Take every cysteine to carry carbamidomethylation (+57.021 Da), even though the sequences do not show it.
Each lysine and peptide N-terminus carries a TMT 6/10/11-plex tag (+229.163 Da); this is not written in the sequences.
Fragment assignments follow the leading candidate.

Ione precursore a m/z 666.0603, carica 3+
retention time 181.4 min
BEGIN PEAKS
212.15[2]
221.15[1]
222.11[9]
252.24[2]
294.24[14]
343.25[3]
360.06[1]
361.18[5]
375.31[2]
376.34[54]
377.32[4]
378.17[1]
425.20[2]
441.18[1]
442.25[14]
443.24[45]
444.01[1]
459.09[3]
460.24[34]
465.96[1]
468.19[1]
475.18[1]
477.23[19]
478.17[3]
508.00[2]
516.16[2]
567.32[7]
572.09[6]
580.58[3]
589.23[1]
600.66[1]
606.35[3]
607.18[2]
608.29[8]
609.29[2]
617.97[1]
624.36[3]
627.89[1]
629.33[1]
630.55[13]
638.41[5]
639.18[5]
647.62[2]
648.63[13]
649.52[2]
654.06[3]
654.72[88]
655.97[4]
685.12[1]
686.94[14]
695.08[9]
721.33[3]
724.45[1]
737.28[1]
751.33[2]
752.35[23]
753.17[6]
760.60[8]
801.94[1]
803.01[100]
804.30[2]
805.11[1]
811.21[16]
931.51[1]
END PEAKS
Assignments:
376.34 → y1
477.23 → y2
478.17 → y2 isotope
572.09 → b8-H2O++
606.35 → y3-H2O
624.36 → y3
630.55 → b9++
760.60 → b11++
811.21 → b12++
Rank 1: FMVPLLTEVLM[Oxidation]TK - 60%; else FM[Oxidation]VPLLTEVLMTK - 40%
Protein match: Importin subunit beta-1 (PAPYR_1451, A0ABQ8USY4) | Position in protein: 322-334

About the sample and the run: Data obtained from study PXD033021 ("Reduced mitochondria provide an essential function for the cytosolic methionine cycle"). Species: Paratrimastix pyriformis. Differential centrifugation fractions (9 pellets plus cytosol); SP3 trypsin digestion; TMT10plex labelling; pooled and high-pH reversed-phase fractionated into 8 fractions; nanoLC on 50 cm EASY-Spray column, Orbitrap Fusion SPS-MS3. Conditions of this sample: material: cells; tmt channels: differential centrifugation subcellular fractions (LOPIT). The digest was prepared with trypsin. MS2 spectra: CID, acquired on Orbitrap Fusion. Fragment masses are of low resolution, good to about 0.5 m/z.